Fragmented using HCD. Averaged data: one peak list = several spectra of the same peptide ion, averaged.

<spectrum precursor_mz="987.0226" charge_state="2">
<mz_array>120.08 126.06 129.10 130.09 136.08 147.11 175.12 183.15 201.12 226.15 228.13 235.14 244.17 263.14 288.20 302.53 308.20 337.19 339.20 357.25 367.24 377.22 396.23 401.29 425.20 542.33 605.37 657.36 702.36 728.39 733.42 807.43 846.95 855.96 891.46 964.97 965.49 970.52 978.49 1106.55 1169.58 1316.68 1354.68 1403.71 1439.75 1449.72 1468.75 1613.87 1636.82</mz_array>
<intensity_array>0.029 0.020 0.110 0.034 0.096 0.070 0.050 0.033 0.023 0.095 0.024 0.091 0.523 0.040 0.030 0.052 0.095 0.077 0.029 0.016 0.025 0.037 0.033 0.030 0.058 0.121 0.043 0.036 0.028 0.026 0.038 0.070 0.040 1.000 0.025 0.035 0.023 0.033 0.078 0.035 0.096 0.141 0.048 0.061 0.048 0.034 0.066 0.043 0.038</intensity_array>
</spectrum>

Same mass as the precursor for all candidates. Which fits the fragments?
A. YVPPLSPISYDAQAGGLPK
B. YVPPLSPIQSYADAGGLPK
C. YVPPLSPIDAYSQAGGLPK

B, that is, YVPPLSPIQSYADAGGLPK.

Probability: 99%
Peaks accounted for:
- y1-H2O, 129.10
- y1-NH3, 130.09
- Imm-Y, 136.08
- y1, 147.11
- internal-LS, 201.12
- y2-H2O, 226.15
- internal-GGL, 228.13
- a2, 235.14
- y2, 244.17
- b2, 263.14
- internal-PPL, 308.20
- internal-PIQ, 339.20
- y3, 357.25
- y6, 542.33
- internal-PPLSPI, 605.37
- b6, 657.36
- y14^2, 702.36
- y8, 728.39
- y16^2, 807.43
- y17-H2O^2, 846.95
- y17^2, 855.96
- y9, 891.46
- y10, 978.49
- y11, 1106.55
- b12, 1316.68
- y14, 1403.71
- y16, 1613.87